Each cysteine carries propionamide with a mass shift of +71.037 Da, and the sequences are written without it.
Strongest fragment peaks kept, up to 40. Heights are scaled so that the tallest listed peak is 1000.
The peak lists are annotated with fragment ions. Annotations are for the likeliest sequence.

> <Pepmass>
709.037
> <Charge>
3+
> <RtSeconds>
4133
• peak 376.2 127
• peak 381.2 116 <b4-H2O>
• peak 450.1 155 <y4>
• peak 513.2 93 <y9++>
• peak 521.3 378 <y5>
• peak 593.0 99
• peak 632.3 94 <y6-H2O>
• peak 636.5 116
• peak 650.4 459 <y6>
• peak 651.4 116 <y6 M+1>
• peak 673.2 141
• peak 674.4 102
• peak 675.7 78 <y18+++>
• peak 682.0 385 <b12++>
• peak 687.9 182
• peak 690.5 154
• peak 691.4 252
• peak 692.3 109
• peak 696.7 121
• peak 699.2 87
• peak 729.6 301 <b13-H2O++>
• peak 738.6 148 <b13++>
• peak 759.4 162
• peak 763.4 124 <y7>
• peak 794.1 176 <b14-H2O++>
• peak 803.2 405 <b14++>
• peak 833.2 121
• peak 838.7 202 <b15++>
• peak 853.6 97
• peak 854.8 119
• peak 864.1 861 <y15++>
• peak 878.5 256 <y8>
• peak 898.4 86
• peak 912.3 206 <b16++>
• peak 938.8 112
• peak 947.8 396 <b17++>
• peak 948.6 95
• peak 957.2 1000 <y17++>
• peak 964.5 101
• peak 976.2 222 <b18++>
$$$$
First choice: VISVPLKDFTFDLEAM(+15.99)AGR
How sure: confident
Modifications: oxidation on M16; Formula: C96H153N23O29S; Calculated monoisotopic mass: 2124.0925 Da; Intensity explained: 72%; Bond coverage: 12 of 18

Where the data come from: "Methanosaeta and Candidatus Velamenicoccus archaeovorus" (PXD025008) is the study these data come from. Experimental condition: run type: fraction series; organism: Methanosaeta and Candidatus Velamenicoccus archaeovorus (enrichment culture); material: cells; medium: methanogenic medium with limonene as carbon source; extract: 10 000 S pellet (10kS cells); fraction: gel slice 02. Protease used: trypsin. Fragment spectra were generated by CID and measured on LTQ Orbitrap Velos. The fragment scans are low resolution (about ±0.5 m/z).